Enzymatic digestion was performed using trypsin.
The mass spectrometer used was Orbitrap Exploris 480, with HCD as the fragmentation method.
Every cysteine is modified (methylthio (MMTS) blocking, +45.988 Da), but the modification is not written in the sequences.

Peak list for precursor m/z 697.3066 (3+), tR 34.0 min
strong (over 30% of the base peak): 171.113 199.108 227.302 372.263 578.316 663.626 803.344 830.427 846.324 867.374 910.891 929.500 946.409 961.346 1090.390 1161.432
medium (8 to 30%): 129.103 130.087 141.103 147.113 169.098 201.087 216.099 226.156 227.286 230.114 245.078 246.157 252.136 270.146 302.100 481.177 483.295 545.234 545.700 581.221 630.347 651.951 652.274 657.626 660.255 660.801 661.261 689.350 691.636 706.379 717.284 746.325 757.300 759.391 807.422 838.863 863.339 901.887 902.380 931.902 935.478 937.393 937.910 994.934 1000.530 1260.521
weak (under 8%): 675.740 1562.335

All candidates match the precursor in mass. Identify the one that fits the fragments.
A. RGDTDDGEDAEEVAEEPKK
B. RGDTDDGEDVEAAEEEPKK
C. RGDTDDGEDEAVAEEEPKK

C. b and y ions that find a matching peak: 12 for A, 12 for B and 18 for C.

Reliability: secure
What each peak is:
* 147.113 = y(1)
* 372.263 = y(3)
* 630.347 = y(5)
* 759.391 = y(6)
* 830.427 = y(7)
* 929.500 = y(8)
* 1000.530 = y(9)
* 545.234 = b(5)
* 660.255 = b(6)
* 717.284 = b(7)
* 846.324 = b(8)
* 961.346 = b(9)
* 481.177 = b(9)^2
* 1090.390 = b(10)
* 545.700 = b(10)^2
* 1161.432 = b(11)
* 581.221 = b(11)^2
* 1260.521 = b(12)
* 129.103 = y(1)-H2O
* 130.087 = y(1)-NH3
* 483.295 = y(4)-H2O
* 691.636 = p-NH3^3
* 302.100 = int(DGE)